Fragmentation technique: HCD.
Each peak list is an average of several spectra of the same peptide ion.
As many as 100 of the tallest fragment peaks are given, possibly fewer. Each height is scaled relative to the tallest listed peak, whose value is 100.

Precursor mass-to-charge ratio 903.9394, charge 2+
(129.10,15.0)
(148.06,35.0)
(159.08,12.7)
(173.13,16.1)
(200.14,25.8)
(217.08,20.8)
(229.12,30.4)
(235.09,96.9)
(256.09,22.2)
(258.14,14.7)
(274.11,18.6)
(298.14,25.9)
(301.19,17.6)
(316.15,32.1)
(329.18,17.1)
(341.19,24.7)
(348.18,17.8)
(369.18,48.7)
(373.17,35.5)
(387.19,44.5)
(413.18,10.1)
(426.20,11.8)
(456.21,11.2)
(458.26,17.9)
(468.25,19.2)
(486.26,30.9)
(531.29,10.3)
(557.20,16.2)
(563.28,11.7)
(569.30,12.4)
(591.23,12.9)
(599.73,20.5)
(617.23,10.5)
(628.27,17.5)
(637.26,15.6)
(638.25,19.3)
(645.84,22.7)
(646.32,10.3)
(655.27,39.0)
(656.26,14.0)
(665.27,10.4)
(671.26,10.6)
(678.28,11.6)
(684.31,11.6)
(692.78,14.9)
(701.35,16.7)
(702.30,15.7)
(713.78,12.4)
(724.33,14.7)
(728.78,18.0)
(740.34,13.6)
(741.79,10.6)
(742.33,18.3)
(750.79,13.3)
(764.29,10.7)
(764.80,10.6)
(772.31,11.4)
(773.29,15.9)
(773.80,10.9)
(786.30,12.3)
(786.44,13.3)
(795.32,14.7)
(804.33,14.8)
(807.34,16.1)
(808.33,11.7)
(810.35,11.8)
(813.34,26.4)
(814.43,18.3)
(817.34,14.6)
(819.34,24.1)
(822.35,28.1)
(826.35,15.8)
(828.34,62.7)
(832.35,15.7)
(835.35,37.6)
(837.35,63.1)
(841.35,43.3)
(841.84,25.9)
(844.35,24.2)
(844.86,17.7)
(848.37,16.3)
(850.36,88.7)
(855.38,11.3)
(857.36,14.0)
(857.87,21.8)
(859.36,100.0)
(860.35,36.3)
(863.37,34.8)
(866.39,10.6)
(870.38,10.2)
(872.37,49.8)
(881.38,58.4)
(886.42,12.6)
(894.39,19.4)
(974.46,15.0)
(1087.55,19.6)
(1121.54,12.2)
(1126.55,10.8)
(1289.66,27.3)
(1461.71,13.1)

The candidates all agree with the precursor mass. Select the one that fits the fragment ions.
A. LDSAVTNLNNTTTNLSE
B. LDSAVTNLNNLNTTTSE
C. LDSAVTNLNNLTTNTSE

LDSAVTNLNNTTTNLSE, candidate A. b and y ions matched: 10 for A, 8 for B and 8 for C.

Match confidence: 0.99
Ions assigned:
148.06 y1
217.08 y2-H2O
229.12 b2
235.09 y2
256.09 internal-DSA-H2O
258.14 internal-SAV
274.11 internal-DSA
298.14 b3-H2O
316.15 b3
329.18 internal-TNL
348.18 y3
369.18 b4-H2O
373.17 internal-DSAV
387.19 b4
458.26 a5
468.25 b5-H2O
486.26 b5
563.28 y5
569.30 b6-H2O
684.31 b7-NH3
701.35 b7
786.44 a8
814.43 b8
1126.55 b11-NH3